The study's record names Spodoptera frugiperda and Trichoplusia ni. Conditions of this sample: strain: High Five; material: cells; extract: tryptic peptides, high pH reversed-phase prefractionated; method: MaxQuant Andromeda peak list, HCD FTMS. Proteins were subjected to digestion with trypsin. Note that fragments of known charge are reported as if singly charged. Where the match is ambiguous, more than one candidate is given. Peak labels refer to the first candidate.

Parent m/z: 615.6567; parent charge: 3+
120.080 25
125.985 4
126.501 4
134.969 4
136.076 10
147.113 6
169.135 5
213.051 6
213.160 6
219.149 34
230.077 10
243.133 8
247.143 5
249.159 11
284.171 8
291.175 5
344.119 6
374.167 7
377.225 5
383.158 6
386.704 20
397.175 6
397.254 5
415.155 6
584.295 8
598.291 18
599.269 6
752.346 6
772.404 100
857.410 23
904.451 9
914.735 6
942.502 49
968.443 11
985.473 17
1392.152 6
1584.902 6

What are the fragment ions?
772.40: y6
942.50: y8
386.70: y6^2
136.08: immonium Y
230.08: b2
284.17: y2
415.16: b4
213.05: b2-NH3
344.12: b3
213.16: internal VL
147.11: y1
397.25: y3

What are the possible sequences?
DNNAVLYLGLPYDLHK [almost certain]

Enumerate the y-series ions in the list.
y1, y2, y3, y6 and y8.

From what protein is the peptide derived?
Membrane-bound transcription factor site-2 protease (LOC113505775, A0A7E5WV29, Trichoplusia ni), residues 378 to 393.

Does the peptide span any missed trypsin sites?
Missed sites: 0.

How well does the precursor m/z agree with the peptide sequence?
m/z (calc) = 615.6562; error = +0.8 ppm.